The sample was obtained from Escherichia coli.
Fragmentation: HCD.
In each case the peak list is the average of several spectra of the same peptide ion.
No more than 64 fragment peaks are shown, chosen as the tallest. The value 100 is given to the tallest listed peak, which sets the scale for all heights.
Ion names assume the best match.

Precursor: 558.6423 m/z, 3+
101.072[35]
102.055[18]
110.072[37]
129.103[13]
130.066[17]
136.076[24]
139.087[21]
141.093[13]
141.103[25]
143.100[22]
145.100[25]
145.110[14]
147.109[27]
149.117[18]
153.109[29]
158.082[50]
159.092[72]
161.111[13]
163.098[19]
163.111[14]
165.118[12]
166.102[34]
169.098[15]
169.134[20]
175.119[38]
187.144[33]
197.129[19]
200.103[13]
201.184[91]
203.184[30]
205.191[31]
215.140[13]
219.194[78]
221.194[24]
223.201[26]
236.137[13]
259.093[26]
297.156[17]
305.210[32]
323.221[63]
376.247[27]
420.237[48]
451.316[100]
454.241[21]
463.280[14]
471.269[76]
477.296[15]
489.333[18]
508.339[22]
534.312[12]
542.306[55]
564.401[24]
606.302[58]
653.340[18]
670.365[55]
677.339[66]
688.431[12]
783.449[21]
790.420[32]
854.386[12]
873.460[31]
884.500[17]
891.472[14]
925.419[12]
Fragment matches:
175.119	y1 +R
471.269	y4 +PAQ
236.137	y4 2+
542.306	y5 +A
670.365	y6 +Q
783.449	y7 +L
884.500	y8 +T
420.237	b1 +[iTRAQ8plex]-N[Deamidated]
606.302	b3 +AD
677.339	b4 +A
790.420	b5 +L
891.472	b6 +T
454.241	y4-NH3
653.340	y6-NH3
873.460	b6-H2O
463.280	a2
297.156	int QAP
101.072	imm. Q
305.210	tag ion
Peptide: [iTRAQ8plex]-N[Deamidated]ADALTLQAPAQR
Chance of being right: 99%
Modified residues: an iTRAQ 8-plex tag on the N-terminus and deamidation on N1
Molecular formula: C64[13C]7H120N21[15N]O24
Calculated monoisotopic mass: 1672.9051 Da
Intensity explained: 34%
Bond coverage: 9 of 12
Order taken from the database: A2-D3, P10-Q12